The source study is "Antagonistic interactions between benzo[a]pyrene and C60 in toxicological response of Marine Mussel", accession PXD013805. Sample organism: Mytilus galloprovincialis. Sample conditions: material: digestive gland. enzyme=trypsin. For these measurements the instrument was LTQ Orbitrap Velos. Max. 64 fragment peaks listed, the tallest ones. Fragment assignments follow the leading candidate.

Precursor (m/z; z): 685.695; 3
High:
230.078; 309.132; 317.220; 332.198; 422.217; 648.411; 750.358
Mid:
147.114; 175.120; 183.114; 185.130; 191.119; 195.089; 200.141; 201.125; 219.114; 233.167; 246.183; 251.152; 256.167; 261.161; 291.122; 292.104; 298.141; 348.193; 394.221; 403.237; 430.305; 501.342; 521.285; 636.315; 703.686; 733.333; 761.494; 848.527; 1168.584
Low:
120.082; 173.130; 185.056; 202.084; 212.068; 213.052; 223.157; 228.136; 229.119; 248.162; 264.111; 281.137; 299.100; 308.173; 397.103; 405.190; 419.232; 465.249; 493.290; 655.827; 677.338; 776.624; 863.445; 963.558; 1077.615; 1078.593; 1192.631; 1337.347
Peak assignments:
147.114 y1 +K
246.183 y2 +V
317.220 y3 +A
430.305 y4 +L
501.342 y5 +A
648.411 y6 +F
761.494 y7 +L
848.527 y8 +S
963.558 y9 +D
1192.631 y11 +DN
309.132 b3 +NGH
422.217 b4 +L
521.285 b5 +V
636.315 b6 +D
750.358 b7 +N
863.445 b8 +L
291.122 b3-H2O
292.104 b3-NH3
405.190 b4-NH3
733.333 b7-NH3
281.137 a3
394.221 a4
493.290 a5
173.130 internal SL-CO
183.114 internal SL-H2O
185.130 internal AL
191.119 internal FA-CO
195.089 internal GH
200.141 internal NL-CO
201.125 internal SL
202.084 internal DN-CO
219.114 internal FA
223.157 internal HL-CO
228.136 internal NL
229.119 internal LD
230.078 internal DN
233.167 internal LF-CO
251.152 internal HL
256.167 internal ALA
261.161 internal LF
308.173 internal GHL
332.198 internal LFA
348.193 internal SLF
403.237 internal FALA
419.232 internal SLFA
465.249 internal HLVD
120.082 imm F
Rank 1: NGHLVDNLDNDSLFALAVK [confident, 99%]
Molecular formula: C90H143N25O30; Theoretical neutral mass: 2054.0433 Da; Explained intensity: 84%; Bond coverage: 15 of 18; Observed mass: 2054.063 Da; Residues whose order the peaks leave open: N1-H3, D9-N10